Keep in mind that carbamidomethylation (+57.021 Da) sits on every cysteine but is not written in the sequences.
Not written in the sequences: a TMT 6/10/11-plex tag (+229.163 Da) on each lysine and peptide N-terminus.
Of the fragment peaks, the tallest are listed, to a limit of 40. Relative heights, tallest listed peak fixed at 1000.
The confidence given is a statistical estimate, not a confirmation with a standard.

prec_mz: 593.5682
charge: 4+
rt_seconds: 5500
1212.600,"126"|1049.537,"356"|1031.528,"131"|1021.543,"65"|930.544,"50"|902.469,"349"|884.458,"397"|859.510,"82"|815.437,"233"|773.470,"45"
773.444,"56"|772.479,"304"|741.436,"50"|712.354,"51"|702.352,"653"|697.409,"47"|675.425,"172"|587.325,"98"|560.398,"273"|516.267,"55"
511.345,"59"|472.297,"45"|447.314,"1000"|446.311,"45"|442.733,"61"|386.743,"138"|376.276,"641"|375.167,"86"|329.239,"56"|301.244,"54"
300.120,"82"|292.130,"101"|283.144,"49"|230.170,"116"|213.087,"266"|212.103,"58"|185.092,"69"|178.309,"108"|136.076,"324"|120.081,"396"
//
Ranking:
* LEDDLSFYQTASPDIAK | 99%
Mods: only the fixed ones
Molecular formula: C101[13C]8H169N21[15N]2O35
Calculated monoisotopic mass: 2370.2361 Da
Precursor error: +3.2 ppm
Matched intensity: 88%
Bonds covered: 14 of 16
Species: Arabidopsis thaliana
Observed mass: 2370.244 Da
Residues the ladder does not order: L1-E2, Q9-T10
Fragment ions: 120.08 is immonium F | 136.08 is immonium Y | 185.09 is int(SP) | 213.09 is int(PD) | 230.17 is intact tag | 292.13 is int(YQ) | 300.12 is int(SPD) | 376.28 is y1 | 386.74 is y5^2+ | 447.31 is y2 | 472.30 is b2 | 560.40 is y3 | 587.33 is b3 | 675.43 is y4 | 702.35 is b4 | 772.48 is y5 | 815.44 is b5 | 859.51 is y6 | 884.46 is b6-H2O | 902.47 is b6 | 930.54 is y7 | 1021.54 is a7 | 1031.53 is b7-H2O | 1049.54 is b7 | 1212.60 is b8

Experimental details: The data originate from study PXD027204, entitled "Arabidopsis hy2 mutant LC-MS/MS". Sample source (organism): Arabidopsis thaliana. The digest was prepared with trypsin. Instrument: Orbitrap Fusion Lumos, HCD.